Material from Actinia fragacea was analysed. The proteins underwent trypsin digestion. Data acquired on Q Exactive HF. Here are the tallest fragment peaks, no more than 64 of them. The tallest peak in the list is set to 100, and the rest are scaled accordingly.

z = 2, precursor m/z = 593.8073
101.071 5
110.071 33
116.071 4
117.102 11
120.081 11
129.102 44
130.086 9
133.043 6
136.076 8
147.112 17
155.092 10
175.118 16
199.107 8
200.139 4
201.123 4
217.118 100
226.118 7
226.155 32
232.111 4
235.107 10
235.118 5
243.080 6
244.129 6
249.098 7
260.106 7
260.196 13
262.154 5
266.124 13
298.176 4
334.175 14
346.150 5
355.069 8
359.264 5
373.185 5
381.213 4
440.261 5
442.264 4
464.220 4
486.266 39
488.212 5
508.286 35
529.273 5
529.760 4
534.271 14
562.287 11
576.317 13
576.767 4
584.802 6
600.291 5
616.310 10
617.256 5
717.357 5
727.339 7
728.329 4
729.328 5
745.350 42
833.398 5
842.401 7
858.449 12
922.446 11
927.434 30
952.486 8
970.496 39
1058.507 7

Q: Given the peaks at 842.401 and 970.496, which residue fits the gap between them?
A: The gap equals 128.095 and corresponds to lysine (K), which has a residue mass of 128.095.

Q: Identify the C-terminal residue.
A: The residue is threonine (T).

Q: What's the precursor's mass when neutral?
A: M = (m/z − 1.00728) × 2 = 1185.600 Da.

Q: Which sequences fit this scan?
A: KPQFDEPKPT (confident)

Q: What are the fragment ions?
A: y2+ (217.118) | y4+ (442.264) | y7+ (833.398) | y9+ (1058.507) | y9++ (529.760) | b2+ (226.155) | b5+ (616.310) | b6+ (745.350) | b7+ (842.401) | b8+ (970.496) | y2-H2O+ (199.107) | b6-H2O+ (727.339) | b6-NH3+ (728.329) | b8-H2O+ (952.486) | a6+ (717.357) | precursor-H2O++ (584.802) | int PQF (373.185) | int PQFD (488.212) | int PQFDE (617.256) | imm(Q) (101.071) | imm(F) (120.081)

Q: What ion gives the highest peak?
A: The peak at m/z 217.118 is y2+: the last 2 residues (PT), charge 1+.

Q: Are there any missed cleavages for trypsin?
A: No site was missed.

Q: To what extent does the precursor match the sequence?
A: The calculated m/z comes out at 593.8088, for an error of -2.5 ppm.